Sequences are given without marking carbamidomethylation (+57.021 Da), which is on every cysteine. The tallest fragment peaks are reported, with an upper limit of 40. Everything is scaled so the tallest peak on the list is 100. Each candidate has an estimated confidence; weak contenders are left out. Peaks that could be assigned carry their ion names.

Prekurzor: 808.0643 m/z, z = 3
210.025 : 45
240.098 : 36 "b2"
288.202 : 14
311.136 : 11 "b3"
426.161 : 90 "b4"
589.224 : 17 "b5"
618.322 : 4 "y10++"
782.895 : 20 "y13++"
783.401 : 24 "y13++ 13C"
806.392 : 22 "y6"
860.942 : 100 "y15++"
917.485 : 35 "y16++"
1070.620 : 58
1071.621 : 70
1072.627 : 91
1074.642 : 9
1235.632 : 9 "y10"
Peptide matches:
1. (-17.03)-QQADYIGVTVEGPFKPHAYRY, 90%
Modified residues: cyclisation to pyroglutamate on the N-terminus
Chemical formula: C113H160N28O32
Mass error: -1.8 ppm
Cleavages seen: 8 of 20
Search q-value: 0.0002
From protein: Adenosylhomocysteinase (ahcY, A5WA09)
Location: 449-469
Species: Pseudomonas putida
Neutral mass: 2421.171 Da
Residues the ladder does not order: Q1-Q2, G7-V8, T9-E11, G12-K15, P16-Y21

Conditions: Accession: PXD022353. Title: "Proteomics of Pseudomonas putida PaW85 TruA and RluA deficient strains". Sample organism: Pseudomonas putida KT2440. The sample: strain: PaW85 (KT2440 isogenic); material: whole cells; genotype: wild type; medium: M9 glucose + casamino acids; time: mid-log phase. The peptides result from digestion with trypsin. Recorded on LTQ Orbitrap XL.